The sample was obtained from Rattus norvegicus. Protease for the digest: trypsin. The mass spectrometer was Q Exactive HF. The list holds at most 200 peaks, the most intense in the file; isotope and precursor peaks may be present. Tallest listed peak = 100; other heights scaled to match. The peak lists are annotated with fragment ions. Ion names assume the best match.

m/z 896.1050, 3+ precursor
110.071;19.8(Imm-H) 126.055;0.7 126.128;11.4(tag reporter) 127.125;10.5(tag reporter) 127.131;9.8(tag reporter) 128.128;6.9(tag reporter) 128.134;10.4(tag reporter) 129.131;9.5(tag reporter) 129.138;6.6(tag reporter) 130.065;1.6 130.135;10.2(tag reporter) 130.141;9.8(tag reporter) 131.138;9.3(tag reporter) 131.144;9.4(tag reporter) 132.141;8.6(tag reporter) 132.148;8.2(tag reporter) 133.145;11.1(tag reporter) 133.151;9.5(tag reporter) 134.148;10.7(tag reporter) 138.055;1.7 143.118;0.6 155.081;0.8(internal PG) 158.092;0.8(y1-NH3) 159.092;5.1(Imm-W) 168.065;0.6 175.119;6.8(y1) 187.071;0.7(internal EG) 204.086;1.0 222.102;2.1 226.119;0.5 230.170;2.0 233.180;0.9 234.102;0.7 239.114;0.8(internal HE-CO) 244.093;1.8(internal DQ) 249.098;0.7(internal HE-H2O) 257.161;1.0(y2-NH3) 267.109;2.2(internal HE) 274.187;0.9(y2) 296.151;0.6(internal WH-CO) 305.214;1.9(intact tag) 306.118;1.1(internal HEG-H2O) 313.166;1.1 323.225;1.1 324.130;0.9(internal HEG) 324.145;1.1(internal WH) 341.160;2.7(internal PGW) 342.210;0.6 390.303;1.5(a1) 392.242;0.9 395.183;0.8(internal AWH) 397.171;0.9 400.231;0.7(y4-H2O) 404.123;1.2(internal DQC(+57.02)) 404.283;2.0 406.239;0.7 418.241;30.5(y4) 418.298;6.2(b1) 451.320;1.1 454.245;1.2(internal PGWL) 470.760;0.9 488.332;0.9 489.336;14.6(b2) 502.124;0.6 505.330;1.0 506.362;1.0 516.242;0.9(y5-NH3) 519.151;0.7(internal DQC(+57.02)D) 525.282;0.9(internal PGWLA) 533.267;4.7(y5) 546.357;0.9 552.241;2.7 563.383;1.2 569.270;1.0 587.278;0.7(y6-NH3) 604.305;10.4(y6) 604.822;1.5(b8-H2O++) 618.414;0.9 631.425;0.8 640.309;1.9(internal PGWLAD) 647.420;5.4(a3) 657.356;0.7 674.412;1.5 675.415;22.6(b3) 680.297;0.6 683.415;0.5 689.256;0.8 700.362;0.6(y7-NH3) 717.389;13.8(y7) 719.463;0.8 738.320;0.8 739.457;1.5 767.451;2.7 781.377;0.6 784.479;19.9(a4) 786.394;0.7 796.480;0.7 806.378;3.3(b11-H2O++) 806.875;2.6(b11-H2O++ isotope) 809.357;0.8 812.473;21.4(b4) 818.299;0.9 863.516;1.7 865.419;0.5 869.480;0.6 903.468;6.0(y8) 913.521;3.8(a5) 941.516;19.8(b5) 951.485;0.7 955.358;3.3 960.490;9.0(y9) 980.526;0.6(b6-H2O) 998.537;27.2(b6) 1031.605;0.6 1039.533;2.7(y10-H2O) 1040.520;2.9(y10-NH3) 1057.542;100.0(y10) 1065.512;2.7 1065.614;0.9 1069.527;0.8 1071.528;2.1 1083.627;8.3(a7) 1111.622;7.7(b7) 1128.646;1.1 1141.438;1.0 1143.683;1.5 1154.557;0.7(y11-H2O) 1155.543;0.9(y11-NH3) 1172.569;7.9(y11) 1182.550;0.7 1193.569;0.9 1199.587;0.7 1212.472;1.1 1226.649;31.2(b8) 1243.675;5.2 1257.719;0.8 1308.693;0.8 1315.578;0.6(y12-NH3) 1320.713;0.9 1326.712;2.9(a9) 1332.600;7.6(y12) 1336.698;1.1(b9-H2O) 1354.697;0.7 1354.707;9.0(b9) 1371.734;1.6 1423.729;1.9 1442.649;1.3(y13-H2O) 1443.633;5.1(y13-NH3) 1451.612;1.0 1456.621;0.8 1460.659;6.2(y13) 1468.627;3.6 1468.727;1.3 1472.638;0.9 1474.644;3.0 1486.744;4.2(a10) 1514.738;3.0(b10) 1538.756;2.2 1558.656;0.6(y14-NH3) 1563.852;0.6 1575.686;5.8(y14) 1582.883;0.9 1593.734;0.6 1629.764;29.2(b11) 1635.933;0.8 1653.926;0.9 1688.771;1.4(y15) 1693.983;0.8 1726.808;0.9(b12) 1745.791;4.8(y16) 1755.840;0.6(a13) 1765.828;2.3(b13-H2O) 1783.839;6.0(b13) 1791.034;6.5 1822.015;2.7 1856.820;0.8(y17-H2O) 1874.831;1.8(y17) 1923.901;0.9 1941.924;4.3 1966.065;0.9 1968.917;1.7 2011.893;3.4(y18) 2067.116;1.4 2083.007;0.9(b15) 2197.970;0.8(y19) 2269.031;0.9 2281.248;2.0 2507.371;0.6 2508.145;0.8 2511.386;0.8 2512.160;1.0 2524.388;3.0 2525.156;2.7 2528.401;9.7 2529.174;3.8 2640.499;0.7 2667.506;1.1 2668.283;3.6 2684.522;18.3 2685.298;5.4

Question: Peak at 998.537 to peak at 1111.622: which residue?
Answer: The peaks are 113.085 apart, matching leucine or isoleucine (L/I) with residue mass 113.084.

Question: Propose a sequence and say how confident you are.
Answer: (+304.21)-LAWHEGLDQC(+57.02)DPGWLADGSVR
Est. probability: 0.99

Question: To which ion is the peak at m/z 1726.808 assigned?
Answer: m/z 1726.808 is assigned as b12, that is, the first 12 residues (LAWHEGLDQCDP), charge 1+.